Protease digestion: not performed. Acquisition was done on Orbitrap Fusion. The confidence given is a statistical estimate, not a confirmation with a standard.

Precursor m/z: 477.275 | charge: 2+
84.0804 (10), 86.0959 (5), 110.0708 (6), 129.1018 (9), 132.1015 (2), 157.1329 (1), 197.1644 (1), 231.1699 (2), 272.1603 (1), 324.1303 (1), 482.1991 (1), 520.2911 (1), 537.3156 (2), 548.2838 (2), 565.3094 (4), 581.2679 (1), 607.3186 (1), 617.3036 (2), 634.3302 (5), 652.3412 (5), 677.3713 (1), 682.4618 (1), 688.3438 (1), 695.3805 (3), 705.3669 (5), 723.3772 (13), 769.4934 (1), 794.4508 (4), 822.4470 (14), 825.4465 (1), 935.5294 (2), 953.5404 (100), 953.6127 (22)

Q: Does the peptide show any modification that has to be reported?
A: The answer is no.

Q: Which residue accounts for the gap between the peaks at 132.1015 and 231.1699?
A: A difference of 99.0684 is observed; it matches valine (V), residue mass 99.0684.

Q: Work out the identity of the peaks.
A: 953.5404 is precursor, 822.4470 is b8, 723.3772 is b7, 84.0804 is imm(K-NH3), 110.0708 is imm(H), 705.3669 is b7-H2O, 86.0959 is imm(L/I), 634.3302 is b6-H2O, 652.3412 is b6, 794.4508 is a8, 565.3094 is b5, 695.3805 is a7, 231.1699 is y2, 132.1015 is y1, 548.2838 is b5-NH3, 537.3156 is a5, 324.1303 is internal GEH, 825.4465 is y8

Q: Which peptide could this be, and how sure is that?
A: KLGEHSAVL
Match probability: 95%

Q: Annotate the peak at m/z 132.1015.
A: The ion y1 gives the peak at m/z 132.1015; it corresponds to the last residue (L), charge 1+.